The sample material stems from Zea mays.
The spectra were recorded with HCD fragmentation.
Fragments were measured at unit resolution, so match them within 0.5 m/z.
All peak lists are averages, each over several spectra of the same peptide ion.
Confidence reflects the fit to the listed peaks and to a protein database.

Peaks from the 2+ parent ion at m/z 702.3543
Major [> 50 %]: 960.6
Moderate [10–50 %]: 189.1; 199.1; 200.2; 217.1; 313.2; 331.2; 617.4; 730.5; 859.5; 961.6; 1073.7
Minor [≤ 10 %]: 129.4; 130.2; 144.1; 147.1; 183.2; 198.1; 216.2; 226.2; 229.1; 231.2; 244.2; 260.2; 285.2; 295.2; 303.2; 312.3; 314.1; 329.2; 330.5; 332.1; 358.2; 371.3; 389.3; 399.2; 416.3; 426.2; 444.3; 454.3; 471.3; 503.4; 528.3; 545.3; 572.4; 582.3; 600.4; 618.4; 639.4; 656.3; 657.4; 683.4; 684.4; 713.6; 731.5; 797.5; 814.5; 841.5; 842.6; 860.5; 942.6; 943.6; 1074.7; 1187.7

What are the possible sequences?
1. DTNITEINNEIK (99%)

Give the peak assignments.
147.1 = y1, 189.1 = a2, 199.1 = b2-H2O, 217.1 = b2, 260.2 = y2, 303.2 = a3, 313.2 = b3-H2O, 331.2 = b3, 371.3 = y3-H2O, 389.3 = y3, 416.3 = a4, 426.2 = b4-H2O, 444.3 = b4, 503.4 = y4, 528.3 = b5-NH3, 545.3 = b5, 600.4 = y5-NH3, 617.4 = y5, 618.4 = y5 M+1, 656.3 = b6-H2O, 730.5 = y6, 731.5 = y6 M+1, 841.5 = y7-H2O, 859.5 = y7, 860.5 = y7 M+1, 942.6 = y8-H2O, 943.6 = y8-NH3, 960.6 = y8, 961.6 = y8 M+1, 1073.7 = y9, 1074.7 = y9 M+1, 1187.7 = y10

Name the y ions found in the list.
y1, y2, y3, y4, y5, y6, y7, y8, y9 and y10.